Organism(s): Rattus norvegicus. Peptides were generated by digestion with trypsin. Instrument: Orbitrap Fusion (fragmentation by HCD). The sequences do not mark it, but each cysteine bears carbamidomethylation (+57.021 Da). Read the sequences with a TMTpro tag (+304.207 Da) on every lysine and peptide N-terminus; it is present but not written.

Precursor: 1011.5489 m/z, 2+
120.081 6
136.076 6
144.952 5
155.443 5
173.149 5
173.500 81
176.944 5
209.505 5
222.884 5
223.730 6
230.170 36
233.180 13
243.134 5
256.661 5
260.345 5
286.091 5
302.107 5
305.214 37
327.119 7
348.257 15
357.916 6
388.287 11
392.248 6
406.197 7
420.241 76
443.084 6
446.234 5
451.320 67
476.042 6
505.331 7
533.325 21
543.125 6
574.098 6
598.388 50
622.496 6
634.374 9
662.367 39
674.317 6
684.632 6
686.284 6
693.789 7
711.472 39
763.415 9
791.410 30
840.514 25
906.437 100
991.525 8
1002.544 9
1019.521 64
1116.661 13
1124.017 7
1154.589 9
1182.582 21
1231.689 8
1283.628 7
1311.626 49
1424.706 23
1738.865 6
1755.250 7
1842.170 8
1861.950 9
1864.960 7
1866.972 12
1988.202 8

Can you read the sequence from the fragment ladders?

The neutral mass is 2021.083 Da for the 2+ precursor at m/z 1011.5489.

Reading the y ions from the C-terminus, with water plus a proton (19.018) as the start:
y1 451.320: +432.302 = K(+304.21)
y2 598.388: +147.068 = F
y3 711.472: +113.084 = L/I
y4 840.514: +129.042 = E
y6 1116.661: +276.147 = tentatively L/I + Y, order unknown
y7 1231.689: +115.028 = D
Difference between MH+ and the last y ion: 790.40 = an unread stretch

b series read N-terminus first; origin at a proton (1.007):
b1 420.241: +419.234 = D with the terminal +304.21
b2 533.325: +113.084 = L/I
b3 662.367: +129.042 = E
b4 791.410: +129.043 = E
b5 906.437: +115.027 = D
b6 1019.521: +113.084 = L/I
b7 1182.582: +163.061 = Y
b8 1311.626: +129.044 = E
b9 1424.706: +113.080 = L/I
Spacing between the final b ion and MH+ minus water: 579.37 = tentatively F + K(+304.21), order unknown

Peptide: DLEEDLYELFK | calculated mass: 2021.085 Da. Note that the steps do not separate L from I.

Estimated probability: 0.99
Fragment matches:
ion	m/z
y1+	451.320
y2+	598.388
y3+	711.472
y4+	840.514
y6+	1116.661
y7+	1231.689
b1+	420.241
b2+	533.325
b3+	662.367
b4+	791.410
b5+	906.437
b6+	1019.521
b7+	1182.582
b8+	1311.626
b9+	1424.706
a1+	392.248
a2+	505.331
a3+	634.374
a4+	763.415
a6+	991.525
a7+	1154.589
a8+	1283.628
precursor-H2O++	1002.544
internal LE	243.134
internal LYE	406.197
immonium F	120.081
immonium Y	136.076
tag ion	305.214